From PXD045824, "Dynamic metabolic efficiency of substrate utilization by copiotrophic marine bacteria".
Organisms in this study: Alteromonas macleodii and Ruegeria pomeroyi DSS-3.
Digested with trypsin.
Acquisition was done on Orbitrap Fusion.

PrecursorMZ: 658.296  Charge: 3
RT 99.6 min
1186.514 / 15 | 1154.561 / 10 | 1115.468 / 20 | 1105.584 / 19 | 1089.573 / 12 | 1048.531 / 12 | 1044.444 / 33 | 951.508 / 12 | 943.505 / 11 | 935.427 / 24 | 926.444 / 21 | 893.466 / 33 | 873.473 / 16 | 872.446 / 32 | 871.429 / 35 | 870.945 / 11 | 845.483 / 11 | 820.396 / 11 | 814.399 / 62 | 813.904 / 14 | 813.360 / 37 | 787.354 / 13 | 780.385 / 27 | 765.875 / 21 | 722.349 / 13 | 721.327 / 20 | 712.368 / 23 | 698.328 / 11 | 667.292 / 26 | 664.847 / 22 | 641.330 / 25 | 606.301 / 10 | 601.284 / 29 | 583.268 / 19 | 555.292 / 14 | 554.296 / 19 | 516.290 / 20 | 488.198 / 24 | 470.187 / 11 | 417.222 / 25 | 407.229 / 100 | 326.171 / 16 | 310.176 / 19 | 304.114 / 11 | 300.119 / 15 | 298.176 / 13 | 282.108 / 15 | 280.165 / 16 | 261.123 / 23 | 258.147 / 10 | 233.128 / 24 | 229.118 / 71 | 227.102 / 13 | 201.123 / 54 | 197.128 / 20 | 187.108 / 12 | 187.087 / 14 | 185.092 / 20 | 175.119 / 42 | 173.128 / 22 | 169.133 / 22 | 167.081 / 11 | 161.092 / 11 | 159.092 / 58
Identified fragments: 407.229 (y3), 159.092 (imm(W)), 1044.444 (y9), 601.284 (b6), 641.330 (y5), 488.198 (b5), 712.368 (y6), 583.268 (b6-H2O), 554.296 (y4), 310.176 (y2), 280.165 (internal PSI-H2O), 300.119 (internal SDP), 1186.514 (y11), 282.108 (internal SDP-H2O), 555.292 (internal PSIWA), 787.354 (b7), 298.176 (internal PSI), 161.092 (a2), 470.187 (b5-H2O), 304.114 (b3)
Rank 1: TSDPSIWAAGDC(cam)ASFPYK
How sure: high, 99%
Alternatives: none close
Modifications: carbamidomethylation on C12
Explained intensity: 33%
Bonds covered: 10 of 17
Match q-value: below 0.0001
Source protein: Pyridine nucleotide-disulfide oxidoreductase family protein (SPO3737, Q5LM27)
Position in protein: 266-283
Taxon: Ruegeria pomeroyi
Measured neutral mass: 1971.866 Da
Order taken from the database: T1-D3, P4-S5, G10-C12, Y17-K18